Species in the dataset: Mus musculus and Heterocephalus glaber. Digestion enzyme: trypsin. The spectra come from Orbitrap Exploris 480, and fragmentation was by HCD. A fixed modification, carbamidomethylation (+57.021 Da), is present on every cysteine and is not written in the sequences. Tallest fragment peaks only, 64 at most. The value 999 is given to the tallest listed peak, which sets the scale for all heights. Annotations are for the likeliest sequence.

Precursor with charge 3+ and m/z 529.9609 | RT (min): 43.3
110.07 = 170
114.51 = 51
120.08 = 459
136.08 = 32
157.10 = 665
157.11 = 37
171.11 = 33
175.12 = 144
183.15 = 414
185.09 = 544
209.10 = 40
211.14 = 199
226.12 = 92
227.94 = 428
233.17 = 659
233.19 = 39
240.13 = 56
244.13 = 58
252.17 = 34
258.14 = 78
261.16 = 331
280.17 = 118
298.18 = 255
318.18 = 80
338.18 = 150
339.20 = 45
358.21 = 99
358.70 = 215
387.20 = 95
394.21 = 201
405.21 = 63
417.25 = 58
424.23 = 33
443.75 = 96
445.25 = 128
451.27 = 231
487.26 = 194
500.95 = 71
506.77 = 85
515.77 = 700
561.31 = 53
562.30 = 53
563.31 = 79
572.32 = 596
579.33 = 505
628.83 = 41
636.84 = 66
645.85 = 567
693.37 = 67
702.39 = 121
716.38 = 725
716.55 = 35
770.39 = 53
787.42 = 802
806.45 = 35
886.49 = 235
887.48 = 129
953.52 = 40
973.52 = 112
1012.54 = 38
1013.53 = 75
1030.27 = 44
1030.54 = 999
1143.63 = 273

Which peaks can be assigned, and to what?
imm H (110.07); imm F (120.08); imm Y (136.08); a(2) (157.10); internal LG (171.11); y(1) (175.12); internal PI-CO (183.15); b(2) (185.09); internal AH (209.10); internal PI (211.14); internal GSV-H2O (226.12); internal IF-CO (233.17); internal LGS-H2O (240.13); internal GSV (244.13); internal LGS (258.14); internal IF (261.16); b(3)-H2O (280.17); b(3) (298.18); internal FLG (318.18); y(2) (338.18); internal PIF (358.21); y(5)^2 (358.70); y(6)^2 (394.21); internal QIY (405.21); a(4) (417.25); y(7)^2 (443.75); b(4) (445.25); y(3) (451.27); y(8)^2 (487.26); y(13)^3 (500.95); y(9)-H2O^2 (506.77); y(9)^2 (515.77); y(4)-H2O (561.31); y(4)-NH3 (562.30); y(10)-H2O^2 (563.31); y(10)^2 (572.32); y(4) (579.33); y(11)-H2O^2 (636.84); y(11)^2 (645.85); y(5) (716.38); y(6)-NH3 (770.39); y(6) (787.42); y(7) (886.49); y(8) (973.52); y(9)-H2O (1012.54); y(9) (1030.54); y(10) (1143.63)

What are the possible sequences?
SPIFLGSVAHQIYR, 0.99